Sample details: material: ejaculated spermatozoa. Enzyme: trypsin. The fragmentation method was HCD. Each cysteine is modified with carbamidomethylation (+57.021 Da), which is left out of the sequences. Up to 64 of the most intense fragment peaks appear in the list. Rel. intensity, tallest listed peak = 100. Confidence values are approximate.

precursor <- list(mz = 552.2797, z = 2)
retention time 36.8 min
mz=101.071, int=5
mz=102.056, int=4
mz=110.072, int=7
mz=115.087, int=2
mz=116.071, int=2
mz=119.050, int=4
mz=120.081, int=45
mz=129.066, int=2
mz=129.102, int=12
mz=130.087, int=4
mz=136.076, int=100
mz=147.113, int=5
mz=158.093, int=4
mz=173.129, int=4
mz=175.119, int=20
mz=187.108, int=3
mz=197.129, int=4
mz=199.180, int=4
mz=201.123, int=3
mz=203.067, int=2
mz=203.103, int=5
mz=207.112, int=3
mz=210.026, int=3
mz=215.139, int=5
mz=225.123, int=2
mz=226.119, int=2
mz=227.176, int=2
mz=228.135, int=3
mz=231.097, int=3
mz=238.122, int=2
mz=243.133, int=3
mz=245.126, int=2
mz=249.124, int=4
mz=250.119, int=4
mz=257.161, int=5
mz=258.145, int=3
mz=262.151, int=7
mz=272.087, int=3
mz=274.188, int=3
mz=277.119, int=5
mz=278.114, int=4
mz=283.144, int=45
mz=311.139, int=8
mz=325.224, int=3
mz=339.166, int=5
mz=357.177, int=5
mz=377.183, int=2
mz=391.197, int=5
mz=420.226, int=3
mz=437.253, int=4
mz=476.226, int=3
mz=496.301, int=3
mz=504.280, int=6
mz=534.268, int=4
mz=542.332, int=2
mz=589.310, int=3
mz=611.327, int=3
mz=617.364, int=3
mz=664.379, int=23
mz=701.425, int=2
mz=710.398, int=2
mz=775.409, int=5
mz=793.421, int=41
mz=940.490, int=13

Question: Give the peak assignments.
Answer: [(175.119, "y1 +R"), (274.188, "y2 +V"), (437.253, "y3 +Y"), (664.379, "y5 +IN"), (793.421, "y6 +E"), (940.490, "y7 +F"), (311.139, "b2 +YF"), (158.093, "y1-NH3"), (257.161, "y2-NH3"), (420.226, "y3-NH3"), (534.268, "y4-NH3"), (775.409, "y6-H2O"), (283.144, "a2"), (215.139, "EI-CO internal"), (225.123, "EI-H2O internal"), (228.135, "IN internal"), (243.133, "EI internal"), (249.124, "FE-CO internal"), (250.119, "NY-CO internal"), (277.119, "FE internal"), (278.114, "NY internal"), (339.166, "EIN-H2O internal"), (357.177, "EIN internal"), (377.183, "NYV internal"), (391.197, "INY internal"), (102.056, "imm. E"), (120.081, "imm. F"), (136.076, "imm. Y")]

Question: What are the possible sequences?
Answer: YFEINYVR (very high, 99%)

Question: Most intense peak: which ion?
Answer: That's imm. Y at m/z 136.076, in other words the immonium ion of tyrosine.

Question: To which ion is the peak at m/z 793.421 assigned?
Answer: That's y6 at m/z 793.421, in other words the last 6 residues (EINYVR), charge 1+.

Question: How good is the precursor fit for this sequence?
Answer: Calculated m/z: 552.2796; error: +0.1 ppm.

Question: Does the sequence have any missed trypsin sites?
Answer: Missed cleavages: none.